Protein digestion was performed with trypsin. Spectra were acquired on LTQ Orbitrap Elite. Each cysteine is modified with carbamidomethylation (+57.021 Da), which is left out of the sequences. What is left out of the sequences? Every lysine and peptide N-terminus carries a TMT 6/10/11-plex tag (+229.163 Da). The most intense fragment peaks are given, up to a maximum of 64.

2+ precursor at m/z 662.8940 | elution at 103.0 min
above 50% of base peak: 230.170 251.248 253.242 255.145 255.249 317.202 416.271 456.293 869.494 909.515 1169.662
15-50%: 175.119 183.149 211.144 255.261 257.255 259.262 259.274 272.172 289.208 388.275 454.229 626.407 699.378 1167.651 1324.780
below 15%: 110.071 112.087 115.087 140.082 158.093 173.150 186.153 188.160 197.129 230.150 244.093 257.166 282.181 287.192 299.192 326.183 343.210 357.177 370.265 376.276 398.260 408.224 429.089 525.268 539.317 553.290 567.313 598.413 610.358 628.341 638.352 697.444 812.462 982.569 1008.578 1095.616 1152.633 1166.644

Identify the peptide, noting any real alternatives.
SVPIAGDLAPR (99%)

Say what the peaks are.
y1+ (175.119), y2+ (272.172), y3+ (343.210), y4+ (456.293), y6+ (628.341), y7+ (699.378), y8+ (812.462), y9+ (909.515), y10+ (1008.578), b1+ (317.202), b2+ (416.271), b4+ (626.407), b5+ (697.444), b7+ (869.494), b8+ (982.569), y1-NH3+ (158.093), y2-NH3+ (255.145), y3-NH3+ (326.183), b2-H2O+ (398.260), a1+ (289.208), a2+ (388.275), a4+ (598.413), precursor+ (1324.780), PI-CO internal (183.149), VP internal (197.129), PI internal (211.144), AGD internal (244.093), PIA internal (282.181), IAGD internal (357.177), PIAGD internal (454.229), PIAGDL internal (567.313), Imm-R-NH3 (112.087), intact tag (230.170)

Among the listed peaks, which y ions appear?
y1, y2, y3, y4, y6, y7, y8, y9 and y10.

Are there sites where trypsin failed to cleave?
Zero missed sites.